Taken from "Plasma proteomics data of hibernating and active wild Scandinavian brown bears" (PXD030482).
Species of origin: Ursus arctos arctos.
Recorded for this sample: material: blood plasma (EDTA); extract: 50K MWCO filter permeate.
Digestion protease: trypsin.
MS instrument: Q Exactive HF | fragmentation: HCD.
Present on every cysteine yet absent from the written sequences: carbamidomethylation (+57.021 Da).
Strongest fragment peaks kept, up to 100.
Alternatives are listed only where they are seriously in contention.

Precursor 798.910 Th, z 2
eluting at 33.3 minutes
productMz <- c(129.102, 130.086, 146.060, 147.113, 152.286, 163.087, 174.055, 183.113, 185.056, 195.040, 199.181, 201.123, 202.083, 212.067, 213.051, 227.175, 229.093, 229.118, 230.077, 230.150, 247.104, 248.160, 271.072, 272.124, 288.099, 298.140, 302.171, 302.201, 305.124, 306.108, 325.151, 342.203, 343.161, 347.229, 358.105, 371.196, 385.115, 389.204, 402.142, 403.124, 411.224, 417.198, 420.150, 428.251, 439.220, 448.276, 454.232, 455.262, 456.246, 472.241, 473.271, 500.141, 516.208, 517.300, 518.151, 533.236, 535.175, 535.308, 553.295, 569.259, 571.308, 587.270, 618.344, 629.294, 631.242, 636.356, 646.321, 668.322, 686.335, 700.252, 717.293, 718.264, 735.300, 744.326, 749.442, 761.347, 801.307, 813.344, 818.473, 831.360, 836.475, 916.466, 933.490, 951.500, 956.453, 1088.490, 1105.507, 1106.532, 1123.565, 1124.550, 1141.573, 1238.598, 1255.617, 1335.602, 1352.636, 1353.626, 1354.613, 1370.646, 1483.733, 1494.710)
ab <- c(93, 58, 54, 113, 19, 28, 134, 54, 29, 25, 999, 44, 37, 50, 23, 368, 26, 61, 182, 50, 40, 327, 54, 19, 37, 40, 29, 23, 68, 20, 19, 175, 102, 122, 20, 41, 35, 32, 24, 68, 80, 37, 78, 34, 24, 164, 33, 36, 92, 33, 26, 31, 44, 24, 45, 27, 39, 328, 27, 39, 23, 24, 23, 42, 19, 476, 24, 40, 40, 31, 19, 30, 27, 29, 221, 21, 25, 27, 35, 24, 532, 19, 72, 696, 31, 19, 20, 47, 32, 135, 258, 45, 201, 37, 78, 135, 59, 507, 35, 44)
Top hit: LLDNW(kyn)DSLTSTVTK, highly likely
PTMs: oxidation to kynurenine on W5 | Chemical formula: C69H113N17O26 | Calculated monoisotopic mass: 1595.8043 Da | Explained intensity: 80% | Bond coverage: 13 of 13
Fragment ions:
- y1-H2O, 129.102
- y1-NH3, 130.086
- y1, 147.113
- internal SL-H2O, 183.113
- a2, 199.181
- internal SL, 201.123
- internal DN-CO, 202.083
- b2, 227.175
- internal LD, 229.118
- internal DN, 230.077
- y2-H2O, 230.150
- y2, 248.160
- internal SLT, 302.171
- internal NW(kyn), 305.124
- internal W(kyn)D, 306.108
- b3, 342.203
- internal LDN, 343.161
- y3, 347.229
- internal SLTS, 389.204
- internal DSLT, 417.198
- internal DNW(kyn), 420.150
- a4, 428.251
- b4-NH3, 439.220
- y4, 448.276
- b4, 456.246
- y5-H2O, 517.300
- internal LDNW(kyn), 533.236
- internal DNW(kyn)D, 535.175
- y5, 535.308
- y6-H2O, 618.344
- b5-NH3, 629.294
- y6, 636.356
- b5, 646.321
- b6-NH3, 744.326
- y7, 749.442
- b6, 761.347
- b7-NH3, 831.360
- y8, 836.475
- y9-H2O, 933.490
- y9, 951.500
- y10-H2O, 1123.565
- y10-NH3, 1124.550
- y10, 1141.573
- y11-NH3, 1238.598
- y11, 1255.617
- y12-H2O, 1352.636
- y12-NH3, 1353.626
- y12, 1370.646
- y13, 1483.733